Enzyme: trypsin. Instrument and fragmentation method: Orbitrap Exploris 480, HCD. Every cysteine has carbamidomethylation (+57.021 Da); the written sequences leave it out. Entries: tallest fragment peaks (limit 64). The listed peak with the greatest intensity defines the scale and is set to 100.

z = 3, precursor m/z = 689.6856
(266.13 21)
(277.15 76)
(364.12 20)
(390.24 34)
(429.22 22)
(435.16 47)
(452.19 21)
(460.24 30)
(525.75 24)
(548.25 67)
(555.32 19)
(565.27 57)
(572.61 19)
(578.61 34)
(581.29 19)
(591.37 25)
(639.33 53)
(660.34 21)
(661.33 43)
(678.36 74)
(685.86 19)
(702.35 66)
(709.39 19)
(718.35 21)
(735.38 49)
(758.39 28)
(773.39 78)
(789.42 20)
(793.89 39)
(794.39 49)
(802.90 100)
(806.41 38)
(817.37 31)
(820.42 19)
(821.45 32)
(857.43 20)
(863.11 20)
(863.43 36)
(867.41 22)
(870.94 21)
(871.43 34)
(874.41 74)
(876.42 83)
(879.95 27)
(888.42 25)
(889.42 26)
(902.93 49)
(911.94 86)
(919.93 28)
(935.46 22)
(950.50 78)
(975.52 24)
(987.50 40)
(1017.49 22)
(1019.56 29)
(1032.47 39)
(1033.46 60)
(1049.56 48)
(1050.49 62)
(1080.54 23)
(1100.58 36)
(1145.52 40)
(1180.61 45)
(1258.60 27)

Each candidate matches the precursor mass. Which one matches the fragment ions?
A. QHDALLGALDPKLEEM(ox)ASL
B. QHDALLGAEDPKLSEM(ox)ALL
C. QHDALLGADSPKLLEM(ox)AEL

QHDALLGAEDPKLSEM(ox)ALL, choice B.

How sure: firm
Ion assignments:
| m/z | ion |
|---|---|
| 802.90 | b15^2+ |
| 911.94 | b17^2+ |
| 876.42 | b16^2+ |
| 678.36 | b6 |
| 548.25 | b5-NH3 |
| 702.35 | int(PKLSEM(ox)) |
| 1050.49 | b10 |
| 1033.46 | b10-NH3 |
| 565.27 | b5 |
| 902.93 | b17-H2O^2+ |
| 794.39 | b15-NH3^2+ |
| 735.38 | b7 |
| 435.16 | b4-NH3 |
| 661.33 | b6-NH3 |
| 793.89 | b15-H2O^2+ |
| 1032.47 | b10-H2O |
| 806.41 | b8 |
| 1258.60 | b12-NH3 |
| 525.75 | b10^2+ |
| 935.46 | b9 |
| 867.41 | b16-H2O^2+ |
| 452.19 | b4 |
| 266.13 | b2 |
| 718.35 | b7-NH3 |
| 660.34 | b6-H2O |
| 364.12 | b3-NH3 |
| 685.86 | b13-H2O^2+ |
| 555.32 | int(PKLSE) |